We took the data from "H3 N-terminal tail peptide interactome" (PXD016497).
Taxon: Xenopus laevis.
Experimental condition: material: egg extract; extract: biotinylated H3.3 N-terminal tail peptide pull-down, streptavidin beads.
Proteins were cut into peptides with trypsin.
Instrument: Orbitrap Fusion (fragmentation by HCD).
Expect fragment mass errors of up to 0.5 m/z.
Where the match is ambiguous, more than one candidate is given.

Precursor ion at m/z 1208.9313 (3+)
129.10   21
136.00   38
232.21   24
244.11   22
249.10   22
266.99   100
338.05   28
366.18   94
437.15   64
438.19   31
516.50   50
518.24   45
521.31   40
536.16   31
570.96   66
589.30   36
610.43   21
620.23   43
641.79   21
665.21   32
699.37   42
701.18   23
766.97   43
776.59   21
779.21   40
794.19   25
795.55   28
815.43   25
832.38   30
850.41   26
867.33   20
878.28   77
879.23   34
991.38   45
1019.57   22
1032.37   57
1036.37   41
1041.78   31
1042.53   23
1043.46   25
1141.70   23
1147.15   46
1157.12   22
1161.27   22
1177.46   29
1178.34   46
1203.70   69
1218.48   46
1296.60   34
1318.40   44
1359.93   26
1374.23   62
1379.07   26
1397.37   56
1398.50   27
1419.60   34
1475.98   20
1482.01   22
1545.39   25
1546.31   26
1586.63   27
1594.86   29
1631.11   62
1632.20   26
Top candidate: (+42.01)-SHVAVENVLNLDQQFAGLDLNSADAESGVAGTKGR [high, 99%]
Formula: C153H246N46O56
Cleavages seen: 16 of 34
Observed mass: 3623.772 Da
Order not fixed by the main ion series: S1-H2, N10-Q14, F15-D19, N21-D24, A25-E26, S27-V29, G31-K33, G34-R35
Assigned peaks:
b2	266.99
b3	366.18
b8	878.28
y24(2+) or b22(2+)	1203.70
b4	437.15
y27(2+)	1374.23
y11	1032.37
b26(2+)	1397.37
y13 or b11	1218.48
y5	518.24
b9	991.38
y16(2+)	766.97
b7	779.21
y6	589.30
b8 iso1	879.23
y15	1419.60
b6	665.21
b5	536.16
y9	832.38
y31(2+)	1594.86
a3	338.05
b14(2+)	795.55
a8	850.41
y30(2+) or b30-H2O(2+)	1545.39
y17-H2O(2+) or y9-NH3	815.43
y2	232.21